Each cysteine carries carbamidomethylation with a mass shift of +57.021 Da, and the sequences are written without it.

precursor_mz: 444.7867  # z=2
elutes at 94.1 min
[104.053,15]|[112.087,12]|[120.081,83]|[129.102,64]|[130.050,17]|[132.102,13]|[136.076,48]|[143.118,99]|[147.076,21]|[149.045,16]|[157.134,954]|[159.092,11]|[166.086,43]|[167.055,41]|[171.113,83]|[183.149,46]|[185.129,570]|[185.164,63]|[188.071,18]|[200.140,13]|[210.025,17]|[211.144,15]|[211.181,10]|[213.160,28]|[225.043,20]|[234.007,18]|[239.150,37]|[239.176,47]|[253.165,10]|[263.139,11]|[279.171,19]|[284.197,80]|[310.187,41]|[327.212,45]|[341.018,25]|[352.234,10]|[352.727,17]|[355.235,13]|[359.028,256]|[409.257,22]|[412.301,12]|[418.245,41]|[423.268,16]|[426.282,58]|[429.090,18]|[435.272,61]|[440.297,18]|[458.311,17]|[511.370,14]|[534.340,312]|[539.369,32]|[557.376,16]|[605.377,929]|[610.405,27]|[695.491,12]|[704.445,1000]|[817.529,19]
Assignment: ALVAVRLF, probability 99%
PTMs: none | Formula: C43H73N11O9 | Calculated mass: 887.5593 Da | Explained intensity: 82% | Backbone bonds with an ion: 7 of 7 | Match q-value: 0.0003 | Protein: Ephrin type-B receptor 6 (EPHB6, O15197) | Protein positions: 221-228 | Taxon: Homo sapiens | Observed mass: 887.559 Da
Explained peaks:
[104.053,15] "?"|[112.087,12] "imm. R-NH3"|[120.081,83] "imm. F"|[129.102,64] "?"|[130.050,17] "?"|[132.102,13] "?"|[136.076,48] "?"|[143.118,99] "internal VA-CO"|[147.076,21] "?"|[149.045,16] "?"|[157.134,954] "a2"|[159.092,11] "?"|[166.086,43] "y1"|[167.055,41] "?"|[171.113,83] "internal VA"|[183.149,46] "?"|[185.129,570] "b2"|[185.164,63] "internal LV-CO"|[188.071,18] "?"|[200.140,13] "?"|[210.025,17] "?"|[211.144,15] "?"|[211.181,10] "?"|[213.160,28] "internal LV"|[225.043,20] "?"|[234.007,18] "?"|[239.150,37] "?"|[239.176,47] "?"|[253.165,10] "?"|[263.139,11] "?"|[279.171,19] "y2"|[284.197,80] "b3"|[310.187,41] "?"|[327.212,45] "internal AVR"|[341.018,25] "?"|[352.234,10] "?"|[352.727,17] "y6^2"|[355.235,13] "b4"|[359.028,256] "?"|[409.257,22] "?"|[412.301,12] "?"|[418.245,41] "y3-NH3"|[423.268,16] "?"|[426.282,58] "internal VAVR"|[429.090,18] "?"|[435.272,61] "y3"|[440.297,18] "internal AVRL"|[458.311,17] "?"|[511.370,14] "?"|[534.340,312] "y4"|[539.369,32] "?"|[557.376,16] "?"|[605.377,929] "y5"|[610.405,27] "b6"|[695.491,12] "?"|[704.445,1000] "y6"|[817.529,19] "y7"

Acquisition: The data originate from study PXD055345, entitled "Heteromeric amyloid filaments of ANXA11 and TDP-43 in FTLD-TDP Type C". Sample from Homo sapiens. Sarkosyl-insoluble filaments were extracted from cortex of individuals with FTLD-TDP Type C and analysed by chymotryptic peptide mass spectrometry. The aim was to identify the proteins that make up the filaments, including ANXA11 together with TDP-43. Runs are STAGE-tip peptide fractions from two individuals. Sample details: material: prefrontal cortex, sarkosyl-insoluble filament extract; clinical group: FTLD-TDP type C; extract: sarkosyl-insoluble, chymotrypsin digest; fraction: 3. Proteolysis: chymotrypsin. These are HCD spectra acquired on Q Exactive Plus.